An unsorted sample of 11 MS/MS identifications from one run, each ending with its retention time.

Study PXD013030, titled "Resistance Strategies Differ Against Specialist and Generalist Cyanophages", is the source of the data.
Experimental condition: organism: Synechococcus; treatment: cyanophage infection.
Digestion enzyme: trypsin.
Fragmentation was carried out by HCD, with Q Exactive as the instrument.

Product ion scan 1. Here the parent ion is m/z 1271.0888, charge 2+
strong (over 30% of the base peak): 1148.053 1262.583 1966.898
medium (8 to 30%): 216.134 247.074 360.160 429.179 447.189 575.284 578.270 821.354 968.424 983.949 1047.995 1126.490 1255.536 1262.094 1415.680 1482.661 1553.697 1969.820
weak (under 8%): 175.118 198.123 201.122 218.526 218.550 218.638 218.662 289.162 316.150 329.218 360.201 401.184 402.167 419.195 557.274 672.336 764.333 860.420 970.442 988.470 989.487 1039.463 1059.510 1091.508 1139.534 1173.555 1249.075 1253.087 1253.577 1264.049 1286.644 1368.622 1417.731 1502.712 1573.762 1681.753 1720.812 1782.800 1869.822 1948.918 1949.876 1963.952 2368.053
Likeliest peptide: MDLSKPSTQANLESAFGGESMANR [confident, 99%]
Fragment matches: 175.118: y1+, 198.123: internal SK-H2O, 201.122: internal LS, 216.134: internal SK, 247.074: b2+, 289.162: y2+, 316.150: internal DLS, 329.218: internal LSK, 360.160: b3+, 360.201: y3+, 419.195: a4+, 429.179: b4-H2O+, 447.189: b4+, 557.274: b5-H2O+, 575.284: b5+, 578.270: y5+, 672.336: b6+, 764.333: y7+, 821.354: y8+, 860.420: b8+, 968.424: y9+, 983.949: y19++, 988.470: b9+, 1039.463: y10+, 1047.995: y20++, 1059.510: b10+, 1126.490: y11+, 1139.534: y22-NH3++, 1148.053: y22++, 1173.555: b11+, 1255.536: y12+, 1262.094: parent-H2O++, 1262.583: parent-NH3++, 1286.644: b12+, 1368.622: y13+, 1415.680: b13+, 1482.661: y14+, 1502.712: b14+, 1553.697: y15+, 1573.762: b15+, 1681.753: y16+, 1720.812: b16+, 1782.800: y17+, 1869.822: y18+, 1949.876: y19-NH3+, 1966.898: y19+
RT: 151.6 min

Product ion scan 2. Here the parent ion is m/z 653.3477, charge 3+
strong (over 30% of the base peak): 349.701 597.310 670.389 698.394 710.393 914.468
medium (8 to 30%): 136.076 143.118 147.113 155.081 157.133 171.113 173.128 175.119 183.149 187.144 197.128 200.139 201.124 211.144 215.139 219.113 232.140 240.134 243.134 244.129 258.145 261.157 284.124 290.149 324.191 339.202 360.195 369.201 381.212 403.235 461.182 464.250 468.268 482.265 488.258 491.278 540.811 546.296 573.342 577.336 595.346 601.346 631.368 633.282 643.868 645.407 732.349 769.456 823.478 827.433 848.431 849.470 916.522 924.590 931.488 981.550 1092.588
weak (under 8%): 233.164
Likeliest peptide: FAALLGVDSGLSEPIQGQR [confident, 99%]
Fragment matches: 175.119: y1+, 219.113: b2+, 240.134: internal SGL-H2O, 258.145: internal SGL, 290.149: b3+, 339.202: internal PIQ, 349.701: y6++, 360.195: y3+, 403.235: b4+, 488.258: y4+, 573.342: b6+, 601.346: y5+, 698.394: y6+, 827.433: y7+, 914.468: y8+, 931.488: b10+
RT: 174.1 min

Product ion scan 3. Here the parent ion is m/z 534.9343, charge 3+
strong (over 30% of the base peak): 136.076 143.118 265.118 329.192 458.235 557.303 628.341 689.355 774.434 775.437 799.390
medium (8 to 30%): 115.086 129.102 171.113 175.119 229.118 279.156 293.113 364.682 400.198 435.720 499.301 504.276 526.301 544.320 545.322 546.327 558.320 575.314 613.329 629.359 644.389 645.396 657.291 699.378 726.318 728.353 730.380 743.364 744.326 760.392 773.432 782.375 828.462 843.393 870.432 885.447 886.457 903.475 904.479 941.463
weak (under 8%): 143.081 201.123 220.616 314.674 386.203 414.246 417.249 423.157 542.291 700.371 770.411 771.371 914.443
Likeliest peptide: GRDQAESVANASLER [confident, 99%]
Fragment matches: 175.119: y1+, 279.156: y5-H2O++, 386.203: internal NASL, 417.249: y3+, 504.276: y4+, 557.303: y5-H2O+, 575.314: y5+, 657.291: b6+, 689.355: y6+, 726.318: b7-H2O+, 743.364: y7-NH3+, 744.326: b7+, 760.392: y7+, 843.393: b8+
RT: 73.1 min

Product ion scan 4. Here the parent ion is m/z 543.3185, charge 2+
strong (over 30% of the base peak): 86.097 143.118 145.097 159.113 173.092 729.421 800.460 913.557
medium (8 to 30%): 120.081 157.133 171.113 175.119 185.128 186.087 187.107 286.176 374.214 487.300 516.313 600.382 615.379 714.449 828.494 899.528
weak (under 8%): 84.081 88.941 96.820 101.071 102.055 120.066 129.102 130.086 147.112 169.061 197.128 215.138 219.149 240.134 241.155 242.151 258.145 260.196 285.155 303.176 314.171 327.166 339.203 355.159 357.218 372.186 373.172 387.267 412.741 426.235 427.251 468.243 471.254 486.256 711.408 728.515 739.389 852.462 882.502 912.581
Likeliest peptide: TAIAELLAQR [confident, 99%]
Fragment matches: 86.097: L/I immonium, 101.071: Q immonium, 102.055: E immonium, 145.097: a2+, 157.133: internal AI-CO, 173.092: b2+, 175.119: y1+, 185.128: internal AI, 286.176: b3+, 303.176: y2+, 314.171: internal IAE, 339.203: b4-H2O+, 357.218: b4+, 374.214: y3+, 427.251: internal IAEL, 468.243: b5-H2O+, 486.256: b5+, 487.300: y4+, 600.382: y5+, 711.408: y6-H2O+, 729.421: y6+, 800.460: y7+, 913.557: y8+
RT: 154.4 min

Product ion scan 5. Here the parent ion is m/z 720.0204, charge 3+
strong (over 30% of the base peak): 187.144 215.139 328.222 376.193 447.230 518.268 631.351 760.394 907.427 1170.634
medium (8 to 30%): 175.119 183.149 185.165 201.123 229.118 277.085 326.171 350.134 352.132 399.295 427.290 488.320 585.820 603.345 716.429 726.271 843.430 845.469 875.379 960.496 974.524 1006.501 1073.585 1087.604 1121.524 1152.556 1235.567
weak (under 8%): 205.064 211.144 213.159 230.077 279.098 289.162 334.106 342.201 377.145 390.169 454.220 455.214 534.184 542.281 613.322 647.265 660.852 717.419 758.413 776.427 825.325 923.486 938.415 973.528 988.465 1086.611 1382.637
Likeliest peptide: TLLVYDAFNDVM(ox)ELAASNR [confident, 99%]
Fragment matches: 175.119: y1+, 185.165: internal LV-CO, 187.144: a2+, 213.159: internal LV, 215.139: b2+, 230.077: internal ND, 277.085: internal M(ox)E, 279.098: internal YD, 289.162: y2+, 328.222: b3+, 350.134: internal YDA, 376.193: y3+, 377.145: internal FND, 390.169: internal M(ox)EL, 399.295: a4+, 427.290: b4+, 447.230: y4+, 454.220: y8++, 518.268: y5+, 631.351: y6+, 758.413: b7-H2O+, 760.394: y7+, 843.430: y8-CH4SO+, 907.427: y8+, 923.486: b8+, 1006.501: y9+, 1121.524: y10+, 1152.556: b10+, 1235.567: y11+, 1382.637: y12+
RT: 226.9 min

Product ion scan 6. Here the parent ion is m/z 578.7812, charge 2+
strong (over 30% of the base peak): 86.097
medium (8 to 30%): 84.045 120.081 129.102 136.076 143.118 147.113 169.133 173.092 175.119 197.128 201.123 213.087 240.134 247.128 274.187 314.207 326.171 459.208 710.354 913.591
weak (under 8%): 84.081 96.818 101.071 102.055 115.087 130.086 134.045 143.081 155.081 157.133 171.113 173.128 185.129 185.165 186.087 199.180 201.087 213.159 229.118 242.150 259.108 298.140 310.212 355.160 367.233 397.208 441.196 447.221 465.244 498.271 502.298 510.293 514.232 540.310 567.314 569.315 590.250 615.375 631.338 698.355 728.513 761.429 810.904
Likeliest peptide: AEPVLGMPDLD [confident, 99%]
Fragment matches: 84.045: E-H2O immonium, 86.097: L/I immonium, 102.055: E immonium, 134.045: y1+, 173.092: a2+, 201.087: b2+, 229.118: y2-H2O+, 247.128: y2+, 298.140: b3+, 310.212: internal PVL, 326.171: internal EPV, 367.233: internal PVLG, 397.208: b4+, 441.196: y4-H2O+, 459.208: y4+, 498.271: internal PVLGM, 510.293: b5+, 567.314: b6+, 590.250: y5+, 698.355: b7+
RT: 165.9 min

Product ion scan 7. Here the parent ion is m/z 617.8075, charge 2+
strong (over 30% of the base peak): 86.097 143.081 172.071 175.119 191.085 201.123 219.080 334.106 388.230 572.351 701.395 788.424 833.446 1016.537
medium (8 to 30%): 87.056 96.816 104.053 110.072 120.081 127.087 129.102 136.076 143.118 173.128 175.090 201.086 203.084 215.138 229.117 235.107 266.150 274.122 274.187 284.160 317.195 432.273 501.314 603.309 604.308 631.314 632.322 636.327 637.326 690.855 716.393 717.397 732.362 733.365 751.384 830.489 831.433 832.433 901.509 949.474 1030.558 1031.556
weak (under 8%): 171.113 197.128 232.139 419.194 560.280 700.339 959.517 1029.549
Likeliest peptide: SMDLSEAIAAAR [confident, 99%]
Fragment matches: 86.097: L/I immonium, 104.053: M immonium, 143.081: internal AA, 173.128: internal LS-CO, 175.119: y1+, 191.085: a2+, 201.086: internal EA, 201.123: internal LS, 219.080: b2+, 229.117: internal DL, 317.195: y3+, 334.106: b3+, 388.230: y4+, 501.314: y5+, 572.351: y6+, 701.395: y7+, 788.424: y8+, 901.509: y9+, 1016.537: y10+
RT: 151.8 min

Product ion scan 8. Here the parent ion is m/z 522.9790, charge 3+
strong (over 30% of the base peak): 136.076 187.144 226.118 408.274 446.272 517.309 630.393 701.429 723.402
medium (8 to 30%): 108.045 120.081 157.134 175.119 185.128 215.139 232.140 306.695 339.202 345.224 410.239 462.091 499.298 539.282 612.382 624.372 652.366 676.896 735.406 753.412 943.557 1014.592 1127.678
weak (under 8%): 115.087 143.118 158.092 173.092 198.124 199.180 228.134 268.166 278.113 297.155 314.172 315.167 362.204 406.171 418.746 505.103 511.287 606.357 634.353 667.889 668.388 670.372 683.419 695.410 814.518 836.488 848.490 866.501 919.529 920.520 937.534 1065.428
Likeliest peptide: TLPQLAELALATLGR [confident, 99%]
Fragment matches: 157.134: internal LA-CO, 158.092: y1-NH3+, 173.092: internal AT, 175.119: y1+, 185.128: internal LA, 187.144: a2+, 198.124: internal PQ-CO, 215.139: b2+, 226.118: internal PQ, 232.140: y2+, 306.695: y6-H2O++, 314.172: internal LAE, 339.202: internal LPQ, 345.224: y3+, 410.239: internal PQLA, 446.272: y4+, 499.298: y5-H2O+, 517.309: y5+, 539.282: internal PQLAE, 606.357: b6-H2O+, 612.382: y6-H2O+, 624.372: b6+, 630.393: y6+, 652.366: internal PQLAEL, 667.889: y13-H2O++, 668.388: y13-NH3++, 676.896: y13++, 683.419: y7-H2O+, 701.429: y7+, 735.406: b7-H2O+, 753.412: b7+, 814.518: y8+, 848.490: b8-H2O+, 866.501: b8+, 919.529: b9-H2O+, 937.534: b9+, 943.557: y9+, 1014.592: y10+, 1127.678: y11+
RT: 228.1 min

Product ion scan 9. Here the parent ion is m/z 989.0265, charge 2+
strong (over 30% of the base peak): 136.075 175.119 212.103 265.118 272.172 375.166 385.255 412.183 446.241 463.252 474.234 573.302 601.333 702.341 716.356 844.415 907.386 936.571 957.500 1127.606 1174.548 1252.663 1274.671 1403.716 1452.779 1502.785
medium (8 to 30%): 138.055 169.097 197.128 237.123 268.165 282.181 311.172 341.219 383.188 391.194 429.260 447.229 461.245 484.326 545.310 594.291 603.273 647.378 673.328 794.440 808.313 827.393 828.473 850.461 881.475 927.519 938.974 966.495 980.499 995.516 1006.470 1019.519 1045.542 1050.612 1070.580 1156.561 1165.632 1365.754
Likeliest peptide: TYFLSLSDNPQNIVLPR [confident, 99%]
Fragment matches: 136.075: Y immonium, 175.119: y1+, 237.123: a2+, 265.118: b2+, 272.172: y2+, 385.255: y3+, 412.183: b3+, 484.326: y4+, 594.291: b5-H2O+, 1050.612: y9+, 1165.632: y10+, 1252.663: y11+, 1365.754: y12+, 1452.779: y13+
RT: 199.1 min

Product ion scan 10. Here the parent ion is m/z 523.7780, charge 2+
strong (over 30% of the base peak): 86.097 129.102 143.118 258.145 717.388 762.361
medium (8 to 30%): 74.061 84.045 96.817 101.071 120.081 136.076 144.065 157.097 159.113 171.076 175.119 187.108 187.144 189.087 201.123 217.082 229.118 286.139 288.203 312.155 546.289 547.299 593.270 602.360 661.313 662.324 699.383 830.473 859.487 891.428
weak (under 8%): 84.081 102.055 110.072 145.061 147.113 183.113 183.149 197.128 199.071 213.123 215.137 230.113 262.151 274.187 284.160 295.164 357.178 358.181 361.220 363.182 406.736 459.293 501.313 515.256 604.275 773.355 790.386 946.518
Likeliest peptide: DTIDTNIVR [confident, 99%]
Fragment matches: 74.061: T immonium, 86.097: L/I immonium, 175.119: y1+, 189.087: a2+, 199.071: b2-H2O+, 217.082: b2+, 274.187: y2+, 312.155: b3-H2O+, 406.736: y7-H2O++, 501.313: y4+, 602.360: y5+, 699.383: y6-H2O+, 717.388: y6+, 830.473: y7+
RT: 89.2 min

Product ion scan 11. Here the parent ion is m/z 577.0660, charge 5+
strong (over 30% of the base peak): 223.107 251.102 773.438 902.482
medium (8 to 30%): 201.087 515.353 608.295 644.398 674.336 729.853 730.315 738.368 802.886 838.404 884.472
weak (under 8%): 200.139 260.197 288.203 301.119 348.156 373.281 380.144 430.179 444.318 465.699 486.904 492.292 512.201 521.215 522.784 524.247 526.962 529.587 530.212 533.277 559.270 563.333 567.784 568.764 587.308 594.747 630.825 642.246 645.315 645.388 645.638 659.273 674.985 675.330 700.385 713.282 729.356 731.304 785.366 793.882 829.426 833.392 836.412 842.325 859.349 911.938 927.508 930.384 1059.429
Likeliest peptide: QDRDSGAEAEFAEQSSESKEHAGLFR [confident, 99%]
Fragment matches: 348.156: internal AEF, 430.179: b8++, 465.699: b9++, 492.292: y4+, 521.215: b10-H2O++, 522.784: y9++, 530.212: b10++, 559.270: y15+++, 563.333: y5+, 587.308: y10++, 594.747: b11-H2O++, 608.295: y16+++, 630.825: y11++, 642.246: b6-NH3+, 659.273: b6+, 674.336: y12++, 674.985: y18+++, 700.385: y6+, 713.282: b7-NH3+, 729.356: y13-H2O++, 729.853: y13-NH3++, 730.315: b7+, 738.368: y13++, 793.882: y14-H2O++, 802.886: y14++, 829.426: y7+, 838.404: y15++, 842.325: b8-NH3+, 859.349: b8+, 911.938: y16++, 930.384: b9+, 1059.429: b10+
Probably co-isolated: SYEEEAALLK [z=2] - 251.102: b2+, 260.197: y2+, 373.281: y3+, 380.144: b3+, 444.318: y4+, 515.353: y5+, 644.398: y6+, 773.438: y7+, 902.482: y8+
RT: 117.4 min